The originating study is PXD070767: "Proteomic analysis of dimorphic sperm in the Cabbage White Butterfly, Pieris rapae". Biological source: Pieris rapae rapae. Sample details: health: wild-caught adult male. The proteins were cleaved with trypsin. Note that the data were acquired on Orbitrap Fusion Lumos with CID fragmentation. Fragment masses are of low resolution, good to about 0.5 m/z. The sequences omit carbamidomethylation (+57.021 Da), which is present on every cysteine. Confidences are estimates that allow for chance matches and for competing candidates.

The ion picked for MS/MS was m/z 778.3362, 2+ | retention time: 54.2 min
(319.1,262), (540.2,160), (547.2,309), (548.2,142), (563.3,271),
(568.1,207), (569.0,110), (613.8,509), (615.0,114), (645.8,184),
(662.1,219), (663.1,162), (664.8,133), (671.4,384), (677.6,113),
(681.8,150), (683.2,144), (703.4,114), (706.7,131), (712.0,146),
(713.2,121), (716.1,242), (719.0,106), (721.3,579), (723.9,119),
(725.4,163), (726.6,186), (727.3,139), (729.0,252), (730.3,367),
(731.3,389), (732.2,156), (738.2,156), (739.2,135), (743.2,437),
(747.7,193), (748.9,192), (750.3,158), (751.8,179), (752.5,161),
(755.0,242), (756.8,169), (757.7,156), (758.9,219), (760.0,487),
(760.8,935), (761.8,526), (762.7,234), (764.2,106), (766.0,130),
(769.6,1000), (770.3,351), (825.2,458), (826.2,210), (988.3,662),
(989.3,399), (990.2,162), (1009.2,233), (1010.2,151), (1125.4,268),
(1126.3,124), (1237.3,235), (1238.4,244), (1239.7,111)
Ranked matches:
1. DVDTHYYDLDGSR	0.99
Mods: none | Theoretical neutral mass: 1554.6587 Da | Mass error: -0.5 ppm | Matched intensity: 42% | Cleavages seen: 8 of 12 | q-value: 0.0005 | Protein: Uncharacterized protein (A0A220K8L8) | Observed mass: 1554.658 Da
Explained peaks: {"319.1": "y3", "540.2": "a5", "547.2": "y5", "548.2": "y5 isotope", "563.3": "y9^2+", "568.1": "b5", "613.8": "y10^2+", "662.1": "y6", "671.4": "y11^2+", "731.3": "b6", "732.2": "b6 isotope", "769.6": "precursor-18^2+", "825.2": "y7", "826.2": "y7 isotope", "988.3": "y8", "989.3": "y8 isotope", "1009.2": "b8", "1010.2": "b8 isotope", "1125.4": "y9", "1126.3": "y9 isotope", "1237.3": "b10"}